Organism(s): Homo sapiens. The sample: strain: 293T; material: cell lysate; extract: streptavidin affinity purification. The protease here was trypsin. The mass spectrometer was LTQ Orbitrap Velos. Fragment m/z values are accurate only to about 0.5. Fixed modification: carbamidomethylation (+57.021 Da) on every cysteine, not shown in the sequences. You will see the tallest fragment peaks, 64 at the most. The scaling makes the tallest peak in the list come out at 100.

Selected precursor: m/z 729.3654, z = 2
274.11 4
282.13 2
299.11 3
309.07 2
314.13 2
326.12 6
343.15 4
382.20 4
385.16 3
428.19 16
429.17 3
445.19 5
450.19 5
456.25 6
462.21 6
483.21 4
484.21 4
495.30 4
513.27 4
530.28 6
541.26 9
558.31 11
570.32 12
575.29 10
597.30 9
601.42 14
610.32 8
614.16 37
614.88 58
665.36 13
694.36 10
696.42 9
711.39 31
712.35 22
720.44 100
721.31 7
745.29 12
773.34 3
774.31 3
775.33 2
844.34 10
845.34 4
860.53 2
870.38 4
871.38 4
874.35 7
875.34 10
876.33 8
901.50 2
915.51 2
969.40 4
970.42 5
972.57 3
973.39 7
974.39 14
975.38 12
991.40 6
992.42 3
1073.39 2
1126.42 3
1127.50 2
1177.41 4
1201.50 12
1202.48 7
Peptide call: QQPLFVSGGDDYK(+4) 0.99
Modifications: a SILAC label on K13
Chemical formula: C65H92[2H]4N16O22
Calculated mass: 1456.7136 Da
Mass error: +1.8 ppm
Explained intensity: 44%
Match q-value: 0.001
From protein: Coatomer subunit alpha (COPA, P53621)
Stretches of unproven order: P3-L4, S7-D10, Y12-K13
Annotated peaks: y2+ at 314.13 | a3+ at 326.12 | y3+ at 429.17 | b4-NH3+ at 450.19 | b5-NH3+ at 597.30 | y11++ or y5+ at 601.42 | b5+ at 614.16 | y12++ at 665.36 | precursor-H2O++ at 720.44 | y7+ at 745.29 | y8+ at 844.34 | y8+ isotope at 845.34 | y9-H2O+ at 973.39 | y9-NH3+ at 974.39 | y9+ at 991.40 | y9+ isotope at 992.42 | b11-H2O+ at 1126.42 | y11+ at 1201.50 | y11+ isotope at 1202.48